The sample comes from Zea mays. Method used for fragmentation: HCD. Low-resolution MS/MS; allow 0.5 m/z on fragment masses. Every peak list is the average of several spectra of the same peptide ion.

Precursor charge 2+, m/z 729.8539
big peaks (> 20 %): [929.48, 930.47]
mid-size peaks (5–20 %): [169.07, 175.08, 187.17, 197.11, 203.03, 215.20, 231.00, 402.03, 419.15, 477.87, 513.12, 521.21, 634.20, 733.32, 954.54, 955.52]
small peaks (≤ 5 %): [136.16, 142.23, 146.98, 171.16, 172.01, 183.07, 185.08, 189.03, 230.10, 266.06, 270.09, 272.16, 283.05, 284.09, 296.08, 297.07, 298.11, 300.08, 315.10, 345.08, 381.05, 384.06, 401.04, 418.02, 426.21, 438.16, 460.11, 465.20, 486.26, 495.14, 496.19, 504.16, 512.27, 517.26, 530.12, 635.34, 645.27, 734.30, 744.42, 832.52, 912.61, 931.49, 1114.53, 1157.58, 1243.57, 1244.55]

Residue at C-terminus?
R, arginine.

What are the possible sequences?
- DDNGQPVVLSC[Carbamidomethyl]VR, probability 0.99

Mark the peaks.
175.08 -> y1; 203.03 -> a2; 231.00 -> b2; 345.08 -> b3; 384.06 -> b4-H2O; 402.03 -> b4; 465.20 -> y8 2+; 504.16 -> y4-NH3; 512.27 -> b5-H2O; 513.12 -> b5-NH3; 521.21 -> y4; 530.12 -> b5; 634.20 -> y5; 635.34 -> y5 13C; 733.32 -> y6; 734.30 -> y6 13C; 832.52 -> y7; 929.48 -> y8; 930.47 -> y8 13C; 1114.53 -> y10

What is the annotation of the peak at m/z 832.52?
Assignment for m/z 832.52: y7, i.e. the last 7 residues (VVLSCVR), charge 1+.

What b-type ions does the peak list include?
b2, b3, b4 and b5.

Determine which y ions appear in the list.
y1, y4, y5, y6, y7, y8 and y10.